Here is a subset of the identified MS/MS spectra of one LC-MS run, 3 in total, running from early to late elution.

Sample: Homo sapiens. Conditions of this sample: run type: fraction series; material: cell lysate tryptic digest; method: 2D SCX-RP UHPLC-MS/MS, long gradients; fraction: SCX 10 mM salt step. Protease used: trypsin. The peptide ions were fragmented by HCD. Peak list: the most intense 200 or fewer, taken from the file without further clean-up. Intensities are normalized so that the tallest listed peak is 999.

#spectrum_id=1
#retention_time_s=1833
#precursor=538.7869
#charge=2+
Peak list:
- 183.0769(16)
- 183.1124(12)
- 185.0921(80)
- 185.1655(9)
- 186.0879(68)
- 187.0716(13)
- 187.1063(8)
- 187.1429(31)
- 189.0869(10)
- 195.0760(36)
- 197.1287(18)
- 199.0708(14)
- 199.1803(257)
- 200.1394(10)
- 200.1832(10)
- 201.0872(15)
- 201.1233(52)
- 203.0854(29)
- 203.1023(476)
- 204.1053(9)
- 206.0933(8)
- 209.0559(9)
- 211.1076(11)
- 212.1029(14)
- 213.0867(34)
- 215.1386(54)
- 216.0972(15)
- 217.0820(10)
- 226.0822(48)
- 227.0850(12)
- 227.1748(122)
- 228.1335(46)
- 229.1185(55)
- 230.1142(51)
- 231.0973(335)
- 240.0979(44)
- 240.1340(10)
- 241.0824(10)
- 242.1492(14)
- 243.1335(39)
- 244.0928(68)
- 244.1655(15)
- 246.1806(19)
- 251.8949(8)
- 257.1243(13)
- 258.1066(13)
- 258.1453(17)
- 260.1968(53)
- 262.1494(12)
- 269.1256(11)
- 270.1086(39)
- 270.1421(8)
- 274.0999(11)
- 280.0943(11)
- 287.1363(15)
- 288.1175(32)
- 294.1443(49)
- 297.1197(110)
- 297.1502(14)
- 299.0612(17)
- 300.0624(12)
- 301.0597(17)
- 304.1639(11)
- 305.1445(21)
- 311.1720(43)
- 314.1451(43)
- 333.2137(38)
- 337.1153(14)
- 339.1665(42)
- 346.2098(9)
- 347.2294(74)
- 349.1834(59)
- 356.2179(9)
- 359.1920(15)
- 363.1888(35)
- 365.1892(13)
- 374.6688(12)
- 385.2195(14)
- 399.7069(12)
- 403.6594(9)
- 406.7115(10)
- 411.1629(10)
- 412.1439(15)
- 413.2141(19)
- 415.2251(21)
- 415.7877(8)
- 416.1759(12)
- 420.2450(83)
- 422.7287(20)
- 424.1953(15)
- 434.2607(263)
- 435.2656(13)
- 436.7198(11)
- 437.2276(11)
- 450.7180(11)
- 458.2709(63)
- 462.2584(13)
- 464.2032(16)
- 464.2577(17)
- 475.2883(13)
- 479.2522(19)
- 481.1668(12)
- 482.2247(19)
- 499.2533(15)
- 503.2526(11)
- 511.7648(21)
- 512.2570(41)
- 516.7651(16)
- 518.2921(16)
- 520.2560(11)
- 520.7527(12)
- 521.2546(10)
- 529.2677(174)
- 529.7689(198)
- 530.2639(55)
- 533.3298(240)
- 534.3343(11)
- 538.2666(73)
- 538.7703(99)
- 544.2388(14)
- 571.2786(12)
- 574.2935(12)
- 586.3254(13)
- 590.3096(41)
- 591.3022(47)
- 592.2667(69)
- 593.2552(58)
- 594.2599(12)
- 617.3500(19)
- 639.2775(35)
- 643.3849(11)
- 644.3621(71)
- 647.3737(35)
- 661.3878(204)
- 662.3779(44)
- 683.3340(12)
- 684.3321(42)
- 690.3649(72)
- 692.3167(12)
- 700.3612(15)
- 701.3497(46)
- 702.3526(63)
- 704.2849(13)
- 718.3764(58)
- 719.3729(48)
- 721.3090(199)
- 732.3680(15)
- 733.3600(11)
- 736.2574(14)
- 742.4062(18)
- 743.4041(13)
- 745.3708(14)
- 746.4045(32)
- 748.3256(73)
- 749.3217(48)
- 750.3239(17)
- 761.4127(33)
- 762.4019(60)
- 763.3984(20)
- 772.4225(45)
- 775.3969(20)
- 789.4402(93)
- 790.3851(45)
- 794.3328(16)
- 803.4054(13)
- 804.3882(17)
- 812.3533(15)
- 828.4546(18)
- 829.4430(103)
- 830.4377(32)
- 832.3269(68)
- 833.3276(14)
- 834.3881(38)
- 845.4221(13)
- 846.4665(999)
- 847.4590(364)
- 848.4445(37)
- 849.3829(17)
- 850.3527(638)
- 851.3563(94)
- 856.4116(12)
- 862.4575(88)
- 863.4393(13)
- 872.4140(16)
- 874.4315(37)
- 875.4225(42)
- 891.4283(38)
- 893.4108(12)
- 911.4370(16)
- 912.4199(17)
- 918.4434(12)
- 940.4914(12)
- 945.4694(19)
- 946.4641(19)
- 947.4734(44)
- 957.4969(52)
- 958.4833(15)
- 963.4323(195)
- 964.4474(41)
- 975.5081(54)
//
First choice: TQ(+0.98)GQQVSSLK, confident, 99%
Theoretical neutral mass: 1075.5510 Da; Bond coverage: 8 of 9; Source protein: Enhancer of mRNA-decapping protein 3 (EDC3, Q96F86)
Interpreted peaks: 260.1968 (y2), 347.2294 (y3), 434.2607 (y4), 533.3298 (y5), 661.3878 (y6), 789.4402 (y7), 846.4665 (y8), 975.5081 (y9), 231.0973 (b2), 288.1175 (b3), 416.1759 (b4), 544.2388 (b5), 644.3621 (y6-NH3), 772.4225 (y7-NH3), 828.4546 (y8-H2O), 829.4430 (y8-NH3), 415.2251 (y8-NH3++), 957.4969 (y9-H2O), 958.4833 (y9-NH3), 479.2522 (y9-H2O++), 213.0867 (b2-H2O), 270.1086 (b3-H2O), 203.1023 (a2), 530.2639 (prec-NH3++), 183.1124 (SL-H2O internal), 186.0879 (GQ internal), 187.0716 (Q(+0.98)G internal), 187.1063 (VS internal), 200.1394 (QV-CO internal), 201.1233 (SL internal), 228.1335 (QV internal), 257.1243 (QQ internal), 314.1451 (GQQ internal), 413.2141 (GQQV internal), 204.1053 (a2 isotope), 435.2656 (y4 isotope), 534.3343 (y5 isotope)

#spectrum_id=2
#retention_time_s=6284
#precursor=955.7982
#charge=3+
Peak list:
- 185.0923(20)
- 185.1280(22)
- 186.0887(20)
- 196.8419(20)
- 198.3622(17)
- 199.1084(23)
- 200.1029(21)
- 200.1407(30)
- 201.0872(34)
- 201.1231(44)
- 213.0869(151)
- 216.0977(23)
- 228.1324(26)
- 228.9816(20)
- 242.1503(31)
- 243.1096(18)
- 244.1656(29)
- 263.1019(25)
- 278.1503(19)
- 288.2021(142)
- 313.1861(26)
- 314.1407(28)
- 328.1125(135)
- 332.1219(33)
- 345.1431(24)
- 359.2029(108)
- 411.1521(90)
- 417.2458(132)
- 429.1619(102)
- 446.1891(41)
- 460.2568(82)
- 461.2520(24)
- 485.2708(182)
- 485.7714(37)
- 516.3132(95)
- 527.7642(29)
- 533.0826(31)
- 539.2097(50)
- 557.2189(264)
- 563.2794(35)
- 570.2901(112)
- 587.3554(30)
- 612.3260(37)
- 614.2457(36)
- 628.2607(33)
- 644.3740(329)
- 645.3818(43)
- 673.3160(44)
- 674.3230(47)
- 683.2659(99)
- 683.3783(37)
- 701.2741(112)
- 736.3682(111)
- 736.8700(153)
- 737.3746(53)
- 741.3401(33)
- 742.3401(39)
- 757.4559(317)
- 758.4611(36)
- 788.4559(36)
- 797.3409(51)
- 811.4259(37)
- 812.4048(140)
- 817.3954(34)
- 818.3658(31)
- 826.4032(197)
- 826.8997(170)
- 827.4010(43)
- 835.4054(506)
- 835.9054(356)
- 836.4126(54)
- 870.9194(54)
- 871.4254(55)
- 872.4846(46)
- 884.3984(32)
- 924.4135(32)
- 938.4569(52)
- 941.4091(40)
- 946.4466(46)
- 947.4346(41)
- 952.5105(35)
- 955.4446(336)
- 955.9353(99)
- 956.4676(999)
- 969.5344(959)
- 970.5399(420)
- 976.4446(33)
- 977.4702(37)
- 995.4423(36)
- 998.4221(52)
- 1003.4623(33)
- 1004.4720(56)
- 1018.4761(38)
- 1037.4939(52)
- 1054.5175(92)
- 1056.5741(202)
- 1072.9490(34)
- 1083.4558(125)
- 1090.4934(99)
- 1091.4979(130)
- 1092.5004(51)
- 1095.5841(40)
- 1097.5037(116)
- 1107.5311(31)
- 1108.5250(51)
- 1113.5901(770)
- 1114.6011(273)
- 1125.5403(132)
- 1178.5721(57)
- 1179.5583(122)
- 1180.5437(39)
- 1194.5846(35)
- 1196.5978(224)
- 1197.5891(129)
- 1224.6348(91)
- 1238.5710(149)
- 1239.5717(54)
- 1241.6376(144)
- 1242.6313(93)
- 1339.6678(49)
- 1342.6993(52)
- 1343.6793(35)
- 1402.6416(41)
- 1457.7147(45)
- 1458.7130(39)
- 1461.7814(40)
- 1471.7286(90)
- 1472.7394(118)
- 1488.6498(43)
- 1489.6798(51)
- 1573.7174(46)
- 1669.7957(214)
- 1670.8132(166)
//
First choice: ALQAGQ(+0.98)LENQAAPDDTQGSPDLGAVELR, fairly confident, 90%; alternatively ALQ(+0.98)AGQLENQAAPDDTQGSPDLGAVELR, doubtful, 5%
The fragments leave the site open.
Theoretical neutral mass: 2864.3788 Da; Bond coverage: 21 of 27; Source protein: Serine/threonine-protein kinase N1 (PKN1, Q16512)
Interpreted peaks, taking the likeliest candidate: 288.2021 (y2), 417.2458 (y3), 516.3132 (y4), 587.3554 (y5), 644.3740 (y6), 757.4559 (y7), 872.4846 (y8), 969.5344 (y9), 485.2708 (y9++), 1056.5741 (y10), 1113.5901 (y11), 1241.6376 (y12), 1342.6993 (y13), 1457.7147 (y14), 1669.7957 (y16), 835.4054 (y16++), 870.9194 (y17++), 185.1280 (b2), 313.1861 (b3), 570.2901 (b6), 683.3783 (b7), 812.4048 (b8), 1054.5175 (b10), 1125.5403 (b11), 1196.5978 (b12), 952.5105 (y9-NH3), 1095.5841 (y11-H2O), 1224.6348 (y12-NH3), 612.3260 (y12-H2O++), 826.4032 (y16-H2O++), 1018.4761 (y20-H2O++), 1037.4939 (b10-NH3), 1107.5311 (b11-H2O), 1108.5250 (b11-NH3), 1178.5721 (b12-H2O), 1179.5583 (b12-NH3), 185.0923 (SP internal), 186.0887 (QG internal), 200.1029 (QA internal), 213.0869 (PD internal), 228.1324 (GAV internal), 242.1503 (LQ internal), 243.1096 (NQ internal), 328.1125 (PDD internal), 345.1431 (DTQ internal), 429.1619 (PDDT internal), 557.2189 (PDDTQ internal), 614.2457 (PDDTQG internal), 485.7714 (y9++ isotope), 645.3818 (y6 isotope), 758.4611 (y7 isotope), 826.8997 (y16-H2O++ isotope), 827.4010 (y16-H2O++ 2nd isotope), 835.9054 (y16++ isotope), 836.4126 (y16++ 2nd isotope), 871.4254 (y17++ isotope), 970.5399 (y9 isotope), 1114.6011 (y11 isotope), 1242.6313 (y12 isotope), 1458.7130 (y14 isotope), 1670.8132 (y16 isotope)

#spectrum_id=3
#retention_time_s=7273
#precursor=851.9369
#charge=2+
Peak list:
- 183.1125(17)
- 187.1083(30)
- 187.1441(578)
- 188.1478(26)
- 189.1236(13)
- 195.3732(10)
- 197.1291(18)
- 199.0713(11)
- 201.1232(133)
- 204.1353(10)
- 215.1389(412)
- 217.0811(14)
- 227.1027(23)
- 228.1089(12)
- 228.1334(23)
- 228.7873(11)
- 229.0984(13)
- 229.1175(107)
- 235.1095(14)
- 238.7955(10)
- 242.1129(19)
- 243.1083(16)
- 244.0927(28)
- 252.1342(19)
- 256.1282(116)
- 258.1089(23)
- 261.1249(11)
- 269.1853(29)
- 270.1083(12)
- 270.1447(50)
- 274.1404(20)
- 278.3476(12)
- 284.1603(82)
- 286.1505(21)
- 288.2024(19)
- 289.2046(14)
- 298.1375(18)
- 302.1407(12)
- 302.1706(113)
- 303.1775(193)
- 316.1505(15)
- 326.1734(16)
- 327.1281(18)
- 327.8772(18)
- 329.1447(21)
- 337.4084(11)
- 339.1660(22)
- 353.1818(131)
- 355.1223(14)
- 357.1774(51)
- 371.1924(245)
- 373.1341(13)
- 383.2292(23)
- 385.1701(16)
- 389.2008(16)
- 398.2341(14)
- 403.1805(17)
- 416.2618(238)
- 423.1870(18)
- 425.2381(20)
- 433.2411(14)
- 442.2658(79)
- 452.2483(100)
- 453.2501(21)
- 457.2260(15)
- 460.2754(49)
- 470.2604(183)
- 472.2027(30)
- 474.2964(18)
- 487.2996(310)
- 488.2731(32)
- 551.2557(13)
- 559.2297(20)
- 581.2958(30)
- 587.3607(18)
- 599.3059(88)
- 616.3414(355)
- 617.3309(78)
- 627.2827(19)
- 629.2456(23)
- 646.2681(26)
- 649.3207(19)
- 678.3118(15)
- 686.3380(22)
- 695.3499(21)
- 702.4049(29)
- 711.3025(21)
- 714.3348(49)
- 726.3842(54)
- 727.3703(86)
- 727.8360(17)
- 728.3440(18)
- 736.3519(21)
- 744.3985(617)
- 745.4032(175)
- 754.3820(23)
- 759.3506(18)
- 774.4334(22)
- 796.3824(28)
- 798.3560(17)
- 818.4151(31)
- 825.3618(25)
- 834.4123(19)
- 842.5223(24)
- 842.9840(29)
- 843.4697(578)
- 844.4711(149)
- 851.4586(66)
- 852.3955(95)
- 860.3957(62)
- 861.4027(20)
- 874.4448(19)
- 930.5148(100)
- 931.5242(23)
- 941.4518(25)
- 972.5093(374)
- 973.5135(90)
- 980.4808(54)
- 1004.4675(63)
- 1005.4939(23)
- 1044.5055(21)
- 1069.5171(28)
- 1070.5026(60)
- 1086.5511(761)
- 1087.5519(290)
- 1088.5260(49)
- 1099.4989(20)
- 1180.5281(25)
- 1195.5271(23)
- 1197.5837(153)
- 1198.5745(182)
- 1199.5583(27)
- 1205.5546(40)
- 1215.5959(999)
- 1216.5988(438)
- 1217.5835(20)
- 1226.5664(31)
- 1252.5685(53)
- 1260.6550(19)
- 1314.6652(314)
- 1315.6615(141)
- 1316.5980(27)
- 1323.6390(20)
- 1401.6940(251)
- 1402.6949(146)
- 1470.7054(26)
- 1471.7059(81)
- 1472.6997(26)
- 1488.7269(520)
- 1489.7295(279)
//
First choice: TLSSVQ(+0.98)NEVQEALQR, confident, 99%
Theoretical neutral mass: 1701.8533 Da; Bond coverage: 12 of 14; Source protein: Nucleoprotein TPR (TPR, P12270)
Interpreted peaks: 303.1775 (y2), 416.2618 (y3), 487.2996 (y4), 616.3414 (y5), 744.3985 (y6), 843.4697 (y7), 972.5093 (y8), 1086.5511 (y9), 1215.5959 (y10), 1314.6652 (y11), 1401.6940 (y12), 1488.7269 (y13), 215.1389 (b2), 302.1706 (b3), 389.2008 (b4), 488.2731 (b5), 860.3957 (b8), 286.1505 (y2-NH3), 726.3842 (y6-H2O), 727.3703 (y6-NH3), 1197.5837 (y10-H2O), 649.3207 (y11-NH3++), 1470.7054 (y13-H2O), 1471.7059 (y13-NH3), 736.3519 (y13-NH3++), 197.1291 (b2-H2O), 284.1603 (b3-H2O), 371.1924 (b4-H2O), 470.2604 (b5-H2O), 599.3059 (b6-H2O), 714.3348 (b7-NH3), 941.4518 (b9-H2O), 1069.5171 (b10-H2O), 1070.5026 (b10-NH3), 187.1441 (a2), 460.2754 (a5), 183.1125 (LS-H2O internal), 187.1083 (SV internal), 201.1232 (LS internal), 228.1334 (VQ internal), 229.1175 (VQ(+0.98) internal), 244.0927 (Q(+0.98)N internal), 256.1282 (SSV-H2O internal), 258.1089 (QE internal), 274.1404 (SSV internal), 298.1375 (SVQ(+0.98)-H2O internal), 316.1505 (SVQ(+0.98) internal), 329.1447 (QEA internal), 339.1660 (EVQ-H2O internal), 355.1223 (Q(+0.98)NE-H2O internal), 357.1774 (EVQ internal), 373.1341 (Q(+0.98)NE internal), 403.1805 (SSVQ(+0.98) internal), 472.2027 (VQ(+0.98)NE internal), 188.1478 (a2 isotope), 745.4032 (y6 isotope), 844.4711 (y7 isotope), 861.4027 (b8 isotope), 973.5135 (y8 isotope), 1087.5519 (y9 isotope), 1216.5988 (y10 isotope), 1315.6615 (y11 isotope), 1402.6949 (y12 isotope), 1472.6997 (y13-NH3 isotope), 1489.7295 (y13 isotope)